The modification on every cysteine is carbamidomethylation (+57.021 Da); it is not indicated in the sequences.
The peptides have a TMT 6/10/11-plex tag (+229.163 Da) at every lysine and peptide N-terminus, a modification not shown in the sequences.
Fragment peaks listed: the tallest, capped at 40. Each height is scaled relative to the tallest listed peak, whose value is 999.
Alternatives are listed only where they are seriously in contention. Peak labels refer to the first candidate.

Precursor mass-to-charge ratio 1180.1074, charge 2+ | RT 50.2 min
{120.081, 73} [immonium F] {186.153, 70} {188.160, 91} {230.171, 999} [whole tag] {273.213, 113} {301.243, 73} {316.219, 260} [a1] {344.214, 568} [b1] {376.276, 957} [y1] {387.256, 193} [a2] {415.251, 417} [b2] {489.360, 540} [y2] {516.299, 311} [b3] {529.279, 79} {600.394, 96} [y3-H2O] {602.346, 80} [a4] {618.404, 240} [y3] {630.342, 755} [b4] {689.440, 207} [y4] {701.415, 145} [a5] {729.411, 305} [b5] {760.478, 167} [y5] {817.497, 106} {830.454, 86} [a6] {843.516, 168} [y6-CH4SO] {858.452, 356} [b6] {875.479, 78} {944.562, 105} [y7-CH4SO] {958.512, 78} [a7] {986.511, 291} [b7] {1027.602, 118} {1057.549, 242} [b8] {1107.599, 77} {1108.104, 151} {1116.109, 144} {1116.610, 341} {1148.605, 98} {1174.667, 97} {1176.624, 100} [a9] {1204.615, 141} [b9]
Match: NATNVEQAFM[Oxidation]TM[Oxidation]AAEIK
Probability correct: 0.99
Modifications: oxidation on M10 and oxidation on M12
Formula: C95[13C]8H169N23[15N]2O33S2
Monoisotopic mass: 2358.1965 Da
Precursor error: +1.6 ppm
Precursor neutral mass: 2358.200 Da
Residues whose order the peaks leave open: M10-M12

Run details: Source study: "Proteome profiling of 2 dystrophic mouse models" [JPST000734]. Species sampled: Mus musculus. Sample details: strain: C57BL/6 background; material: tibialis anterior muscle; health: mixed: healthy and Duchenne muscular dystrophy models; time: 16 weeks of age; multiplexed genotypes: wild type, mdx, mdx52 (3 mice each); fraction: IEF fraction 52. Protease used: trypsin. Fragmentation: HCD; instrument: Q Exactive.